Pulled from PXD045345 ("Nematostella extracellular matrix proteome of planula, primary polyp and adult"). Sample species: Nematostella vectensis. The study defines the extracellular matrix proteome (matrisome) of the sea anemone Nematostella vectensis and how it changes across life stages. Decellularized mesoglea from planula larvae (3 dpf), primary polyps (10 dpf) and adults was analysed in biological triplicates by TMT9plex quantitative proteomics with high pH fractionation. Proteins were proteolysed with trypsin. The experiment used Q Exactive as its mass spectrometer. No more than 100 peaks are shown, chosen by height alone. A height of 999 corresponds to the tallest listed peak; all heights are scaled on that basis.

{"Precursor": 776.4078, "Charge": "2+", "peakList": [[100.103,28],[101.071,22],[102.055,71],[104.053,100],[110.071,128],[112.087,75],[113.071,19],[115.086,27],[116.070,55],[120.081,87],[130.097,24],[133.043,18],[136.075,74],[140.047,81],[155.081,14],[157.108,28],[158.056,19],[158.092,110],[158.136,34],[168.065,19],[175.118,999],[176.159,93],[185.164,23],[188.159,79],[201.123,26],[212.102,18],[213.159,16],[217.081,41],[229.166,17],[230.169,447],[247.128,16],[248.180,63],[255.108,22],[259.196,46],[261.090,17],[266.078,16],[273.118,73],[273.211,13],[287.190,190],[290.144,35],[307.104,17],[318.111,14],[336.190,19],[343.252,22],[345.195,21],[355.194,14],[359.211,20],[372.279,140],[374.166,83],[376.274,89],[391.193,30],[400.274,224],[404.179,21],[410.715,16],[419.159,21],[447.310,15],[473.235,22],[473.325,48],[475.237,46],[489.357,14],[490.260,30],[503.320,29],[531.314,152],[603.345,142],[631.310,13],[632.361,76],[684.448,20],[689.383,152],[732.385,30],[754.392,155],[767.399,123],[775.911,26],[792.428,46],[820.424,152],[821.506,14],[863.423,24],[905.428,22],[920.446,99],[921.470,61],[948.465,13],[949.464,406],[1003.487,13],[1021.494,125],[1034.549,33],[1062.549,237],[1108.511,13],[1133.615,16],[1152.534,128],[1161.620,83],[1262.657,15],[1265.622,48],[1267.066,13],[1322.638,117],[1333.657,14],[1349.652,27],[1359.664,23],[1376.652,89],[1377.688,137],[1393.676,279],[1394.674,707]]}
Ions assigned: y1 +R (175.118) | y2 +D (290.144) | y3 +T (391.193) | y4 +V (490.260) | y5 +L (603.345) | y6 +E (732.385) | y7 +M (863.423) | y8 +G (920.446) | y9 +T (1021.494) | y10 +M (1152.534) | y11 +L (1265.622) | b1 +(tmt)-G (287.190) | b2 +L (400.274) | b3 +M (531.314) | b4 +T (632.361) | b5 +G (689.383) | b6 +M (820.424) | b7 +E (949.464) | b8 +L (1062.549) | b9 +V (1161.620) | b10 +T (1262.657) | b11 +D (1377.688) | y1-H2O (157.108) | y1-NH3 (158.092) | y2-NH3 (273.118) | y3-NH3 (374.166) | y4-NH3 (473.235) | y9-H2O (1003.487) | a1 (259.196) | a2 (372.279) | a3 (503.320) | a6 (792.428) | a7 (921.470) | a8 (1034.549) | a9 (1133.615) | precursor-H2O 2+ (767.399) | internal LV-CO (185.164) | internal VT (201.123) | internal LV (213.159) | internal TD (217.081) | internal ME (261.090) | internal GME (318.111) | internal TGME (419.159) | imm(E) (102.055) | imm(M) (104.053) | imm(R-NH3) (112.087) | whole tag (230.169)
Interpretation: (tmt)-GLMTGMELVTDR - near certain, 99%
Elemental formula: C62[13C]4H115N16[15N]O21S2; Share of listed intensity explained: 64%